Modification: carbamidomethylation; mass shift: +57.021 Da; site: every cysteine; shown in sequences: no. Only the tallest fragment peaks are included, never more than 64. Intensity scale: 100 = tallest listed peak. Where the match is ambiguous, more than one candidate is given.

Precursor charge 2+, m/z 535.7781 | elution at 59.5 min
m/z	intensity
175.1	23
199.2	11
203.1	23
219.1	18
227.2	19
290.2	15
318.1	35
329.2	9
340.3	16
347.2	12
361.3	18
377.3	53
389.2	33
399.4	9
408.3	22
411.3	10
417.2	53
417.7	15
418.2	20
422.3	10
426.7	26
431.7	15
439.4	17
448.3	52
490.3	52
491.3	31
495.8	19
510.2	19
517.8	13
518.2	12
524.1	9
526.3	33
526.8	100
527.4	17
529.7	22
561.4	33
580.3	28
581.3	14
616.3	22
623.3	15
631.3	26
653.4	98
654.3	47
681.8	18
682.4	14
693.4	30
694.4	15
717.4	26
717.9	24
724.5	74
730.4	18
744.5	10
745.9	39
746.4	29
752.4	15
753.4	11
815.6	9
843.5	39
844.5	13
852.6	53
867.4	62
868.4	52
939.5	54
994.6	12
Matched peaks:
361.3  y3 +TLK
448.3  y4 +S
561.4  y5 +L
724.5  y6 +Y
852.6  y7 +Q
426.7  y7^2+
939.5  y8 +S
219.1  b2 +MS
347.2  b3 +Q
510.2  b4 +Y
623.3  b5 +L
329.2  b3-H2O
693.4  b6-NH3
526.8  precursor-H2O^2+
694.4  b6-NH3 13C
Potential peptides:
1. MSQYLSTLK (0.99)
Modifications: none; Monoisotopic mass: 1069.5478 Da; Mass error: -5.7 ppm; Intensity explained: 30%; Bond coverage: 6 of 8; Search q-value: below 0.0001; From protein: NADH-cytochrome b5 reductase (AB1Y20_023519, A0AB34JGY7)

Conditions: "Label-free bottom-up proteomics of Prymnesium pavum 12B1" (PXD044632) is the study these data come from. Biological source: Prymnesium parvum. Sample conditions: strain: 12B1; material: lyophilized cell pellet; extract: tryptic peptides (urea/SDS lysate). Digest: trypsin. These are CID spectra acquired on Orbitrap Fusion. Expect fragment mass errors of up to 0.5 m/z.